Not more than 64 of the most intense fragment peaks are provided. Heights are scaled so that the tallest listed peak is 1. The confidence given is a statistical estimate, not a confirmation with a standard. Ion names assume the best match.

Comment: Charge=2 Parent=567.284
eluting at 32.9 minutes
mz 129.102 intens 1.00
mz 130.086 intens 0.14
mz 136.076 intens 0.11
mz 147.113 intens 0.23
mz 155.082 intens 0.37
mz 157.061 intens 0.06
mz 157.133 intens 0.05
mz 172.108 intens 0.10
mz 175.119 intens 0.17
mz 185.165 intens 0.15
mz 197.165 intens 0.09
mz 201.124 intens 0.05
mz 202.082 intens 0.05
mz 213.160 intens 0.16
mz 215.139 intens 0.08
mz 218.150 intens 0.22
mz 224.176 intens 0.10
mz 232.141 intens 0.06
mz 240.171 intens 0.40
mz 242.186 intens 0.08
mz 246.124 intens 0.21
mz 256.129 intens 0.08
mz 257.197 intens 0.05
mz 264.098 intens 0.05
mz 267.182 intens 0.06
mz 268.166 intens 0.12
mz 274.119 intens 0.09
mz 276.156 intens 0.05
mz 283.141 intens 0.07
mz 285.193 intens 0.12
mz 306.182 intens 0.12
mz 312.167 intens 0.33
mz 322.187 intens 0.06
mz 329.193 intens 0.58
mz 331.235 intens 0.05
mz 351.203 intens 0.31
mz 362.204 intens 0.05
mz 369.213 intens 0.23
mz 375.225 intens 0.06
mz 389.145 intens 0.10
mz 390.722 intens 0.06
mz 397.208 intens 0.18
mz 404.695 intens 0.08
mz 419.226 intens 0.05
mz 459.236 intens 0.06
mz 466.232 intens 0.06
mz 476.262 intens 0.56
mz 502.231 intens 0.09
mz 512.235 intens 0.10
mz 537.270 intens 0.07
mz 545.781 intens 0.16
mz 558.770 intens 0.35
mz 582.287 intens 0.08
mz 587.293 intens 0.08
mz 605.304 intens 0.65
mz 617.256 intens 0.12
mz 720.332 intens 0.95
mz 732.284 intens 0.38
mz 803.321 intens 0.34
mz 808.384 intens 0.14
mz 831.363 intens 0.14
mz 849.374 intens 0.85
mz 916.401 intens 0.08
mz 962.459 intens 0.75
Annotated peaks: 175.119: y(1) +R, 232.141: y(2) +G, 329.193: y(3) +P, 476.262: y(4) +F, 605.304: y(5) +E, 720.332: y(6) +D, 849.374: y(7) +E, 962.459: y(8) +L, 172.108: b(1) +[+43.0058]-K, 285.193: b(2) +L, 312.167: y(3)-NH3, 459.236: y(4)-NH3, 587.293: y(5)-H2O, 831.363: y(7)-H2O, 267.182: b(2)-H2O, 268.166: b(2)-NH3, 397.208: b(3)-NH3, 512.235: b(4)-NH3, 256.129: b(4)-H2O++, 257.197: a(2), 558.770: parent-NH3++, 155.082: internal-PG
Candidates, best first:
- [+43.0058]-KLEDEFPGR (confident, 99%)
Formula: C49H76N14O17; Monoisotopic mass: 1132.5513 Da; Intensity explained: 52%; Source protein: Selenoprotein W (SELENOW, P63302); Order not fixed by the main ion series: none

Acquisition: This sample is of Homo sapiens origin. Digested with trypsin. How were the ions fragmented? By HCD.